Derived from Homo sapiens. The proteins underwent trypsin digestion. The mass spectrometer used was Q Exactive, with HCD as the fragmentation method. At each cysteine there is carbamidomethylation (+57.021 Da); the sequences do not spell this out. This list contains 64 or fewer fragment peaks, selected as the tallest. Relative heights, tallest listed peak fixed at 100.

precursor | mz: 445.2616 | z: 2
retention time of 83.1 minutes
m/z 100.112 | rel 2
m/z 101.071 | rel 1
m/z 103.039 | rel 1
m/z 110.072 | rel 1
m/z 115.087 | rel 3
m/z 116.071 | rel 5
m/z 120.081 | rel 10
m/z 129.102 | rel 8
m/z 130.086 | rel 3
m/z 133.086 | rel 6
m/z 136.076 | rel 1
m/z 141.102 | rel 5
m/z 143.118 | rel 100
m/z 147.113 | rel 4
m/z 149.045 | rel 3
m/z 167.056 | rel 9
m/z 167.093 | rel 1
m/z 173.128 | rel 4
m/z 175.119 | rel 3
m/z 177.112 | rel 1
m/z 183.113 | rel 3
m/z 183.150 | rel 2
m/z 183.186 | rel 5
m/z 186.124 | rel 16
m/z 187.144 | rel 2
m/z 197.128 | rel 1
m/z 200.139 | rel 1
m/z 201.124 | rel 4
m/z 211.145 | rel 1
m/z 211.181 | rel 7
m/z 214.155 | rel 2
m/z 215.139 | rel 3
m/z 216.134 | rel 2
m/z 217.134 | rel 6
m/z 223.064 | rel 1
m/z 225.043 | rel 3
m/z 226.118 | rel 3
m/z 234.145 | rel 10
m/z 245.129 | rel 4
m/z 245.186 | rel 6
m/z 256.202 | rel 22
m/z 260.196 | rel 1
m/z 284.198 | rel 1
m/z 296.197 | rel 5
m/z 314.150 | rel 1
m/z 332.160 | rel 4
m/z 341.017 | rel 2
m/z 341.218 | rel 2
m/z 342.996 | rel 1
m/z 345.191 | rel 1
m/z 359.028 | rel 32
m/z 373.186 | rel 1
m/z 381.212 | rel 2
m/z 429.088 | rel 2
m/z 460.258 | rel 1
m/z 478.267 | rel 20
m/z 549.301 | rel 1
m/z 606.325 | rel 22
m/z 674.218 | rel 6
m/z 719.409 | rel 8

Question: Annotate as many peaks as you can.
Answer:
a2: 143.118
a3: 256.202
y6: 606.325
y4: 478.267
y2: 234.145
immonium F: 120.081
y1-H2O: 129.102
y7: 719.409
internal PF-CO: 217.134
y1: 147.113
internal PFS: 332.160
internal PF: 245.129
internal GAP: 226.118
y1-NH3: 130.086
y2-H2O: 216.134
b4: 341.218
y3: 381.212
b3: 284.198
y5: 549.301
y4-H2O: 460.258
internal GAPF: 373.186
internal PFS-H2O: 314.150

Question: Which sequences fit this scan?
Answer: GIIGAPFSK
Assignment confidence: very strong
Not ruled out: none

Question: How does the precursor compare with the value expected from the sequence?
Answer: The theoretical m/z is 445.2607, which gives an error of +2.0 ppm.

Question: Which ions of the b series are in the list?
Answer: b3 and b4.

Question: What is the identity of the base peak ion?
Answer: Peak at m/z 143.118, assigned a2: the first 2 residues (GI), charge 1+, minus CO.